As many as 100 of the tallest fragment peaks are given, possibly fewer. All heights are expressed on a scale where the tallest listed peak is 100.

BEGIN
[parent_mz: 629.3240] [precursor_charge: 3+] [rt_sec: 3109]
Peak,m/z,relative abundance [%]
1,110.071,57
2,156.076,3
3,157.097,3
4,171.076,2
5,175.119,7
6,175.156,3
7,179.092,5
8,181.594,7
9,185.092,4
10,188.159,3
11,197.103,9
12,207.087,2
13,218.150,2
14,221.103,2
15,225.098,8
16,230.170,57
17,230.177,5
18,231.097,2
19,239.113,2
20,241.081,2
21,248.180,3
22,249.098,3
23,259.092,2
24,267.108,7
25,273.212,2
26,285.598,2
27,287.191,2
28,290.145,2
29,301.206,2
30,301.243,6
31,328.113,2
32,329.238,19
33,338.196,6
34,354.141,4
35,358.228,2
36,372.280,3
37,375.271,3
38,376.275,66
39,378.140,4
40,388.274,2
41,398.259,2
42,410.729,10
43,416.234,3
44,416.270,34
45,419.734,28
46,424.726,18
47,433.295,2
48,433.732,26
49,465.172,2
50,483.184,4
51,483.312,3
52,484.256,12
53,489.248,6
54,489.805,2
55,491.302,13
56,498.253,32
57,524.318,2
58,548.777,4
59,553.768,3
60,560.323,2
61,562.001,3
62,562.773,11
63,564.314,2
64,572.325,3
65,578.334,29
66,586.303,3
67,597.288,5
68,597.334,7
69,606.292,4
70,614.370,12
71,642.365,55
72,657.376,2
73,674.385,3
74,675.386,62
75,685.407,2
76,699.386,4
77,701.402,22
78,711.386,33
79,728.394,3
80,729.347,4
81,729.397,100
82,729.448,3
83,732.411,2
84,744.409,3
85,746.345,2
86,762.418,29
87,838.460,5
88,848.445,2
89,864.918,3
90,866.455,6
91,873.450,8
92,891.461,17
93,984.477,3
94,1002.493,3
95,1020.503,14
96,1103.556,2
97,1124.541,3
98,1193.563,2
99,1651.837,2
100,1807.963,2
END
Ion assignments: 376.28 y1+, 491.30 y2+, 578.33 y3+, 675.39 y4+, 338.20 y4++, 762.42 y5+, 891.46 y6+, 1020.50 y7+, 329.24 b1+, 416.27 b2+, 642.37 b4+, 729.40 b5+, 866.46 b6+, 433.73 b6++, 498.25 b7++, 1124.54 b8+, 562.77 b8++, 606.29 b9++, 560.32 y3-H2O+, 657.38 y4-H2O+, 744.41 y5-H2O+, 873.45 y6-H2O+, 1002.49 y7-H2O+, 398.26 b2-H2O+, 711.39 b5-H2O+, 848.45 b6-H2O+, 424.73 b6-H2O++, 489.25 b7-H2O++, 553.77 b8-H2O++, 1193.56 b9-H2O+, 597.29 b9-H2O++, 301.24 a1+, 388.27 a2+, 614.37 a4+, 701.40 a5+, 838.46 a6+, 157.10 int SP-CO, 185.09 int SP, 197.10 int SH-CO, 207.09 int SH-H2O, 225.10 int SH, 231.10 int EE-CO, 239.11 int HE-CO, 241.08 int EE-H2O, 249.10 int HE-H2O, 259.09 int EE, 267.11 int HE, 354.14 int ESH, 483.18 int ESHE, 110.07 Imm-H, 230.17 cleaved tag
Proposed peptide: (+229.16)-VSPESHEESPSDK(+229.16)
Est. probability: 0.99
Formula: C74[13C]8H130N18[15N]2O30 | Matched intensity: 82% | Backbone bonds with an ion: 11 of 12 | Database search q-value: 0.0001 | Precursor neutral mass: 1884.950 Da | Stretches of unproven order: P3-E4

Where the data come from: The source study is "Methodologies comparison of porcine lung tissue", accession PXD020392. Organism(s): Sus scrofa domesticus. The enzyme used for digestion was trypsin. MS instrument: Orbitrap Fusion Lumos | fragmentation: HCD.